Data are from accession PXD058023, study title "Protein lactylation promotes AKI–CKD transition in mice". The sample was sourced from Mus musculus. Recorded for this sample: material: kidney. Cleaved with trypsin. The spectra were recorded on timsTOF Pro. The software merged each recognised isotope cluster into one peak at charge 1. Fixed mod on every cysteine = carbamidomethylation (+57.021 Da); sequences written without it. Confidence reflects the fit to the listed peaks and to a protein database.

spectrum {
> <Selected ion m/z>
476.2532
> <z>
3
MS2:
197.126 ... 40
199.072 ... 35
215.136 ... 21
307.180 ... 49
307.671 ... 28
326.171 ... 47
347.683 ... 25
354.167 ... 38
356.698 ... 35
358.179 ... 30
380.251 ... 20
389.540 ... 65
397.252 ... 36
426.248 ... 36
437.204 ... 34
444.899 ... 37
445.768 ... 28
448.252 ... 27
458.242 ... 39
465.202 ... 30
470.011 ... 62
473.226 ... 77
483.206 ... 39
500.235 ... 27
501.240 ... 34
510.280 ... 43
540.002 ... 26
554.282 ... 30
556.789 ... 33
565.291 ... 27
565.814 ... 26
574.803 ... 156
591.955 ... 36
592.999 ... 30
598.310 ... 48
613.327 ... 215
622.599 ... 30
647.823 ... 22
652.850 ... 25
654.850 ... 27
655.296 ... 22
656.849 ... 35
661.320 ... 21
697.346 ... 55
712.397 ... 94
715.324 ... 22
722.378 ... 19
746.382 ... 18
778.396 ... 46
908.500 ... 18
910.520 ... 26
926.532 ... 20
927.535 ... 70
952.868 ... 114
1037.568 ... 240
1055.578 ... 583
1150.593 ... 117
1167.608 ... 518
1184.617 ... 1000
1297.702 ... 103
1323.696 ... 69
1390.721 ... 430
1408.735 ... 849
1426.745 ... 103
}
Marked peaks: 397.252: y3 +LHK, 613.327: y5 +SE, 712.397: y6 +V, 356.698: y6++, 926.532: y7 +K(hib), 1055.578: y8 +E, 1184.617: y9 +E, 1297.702: y10 +L, 358.179: b5++, 1037.568: y8-H2O, 1167.608: y9-NH3, 354.167: b3-H2O, 483.206: b4-H2O, 697.346: b5-H2O, 215.136: a2, 1426.745: parent, 473.226: internal-EEK(hib)
Candidate: ELEEK(hib)VSELHK
Confidence: very likely
Modified residues: hydroxyisobutyrylation on K5; Molecular formula: C62H103N15O23; Calculated monoisotopic mass: 1425.7351 Da; Share of listed intensity explained: 51%; Source protein: Band 4.1-like protein 2 (Epb41l2, O70318); Organism: Mus musculus; Order not fixed by the main ion series: S7-E8, L9-K11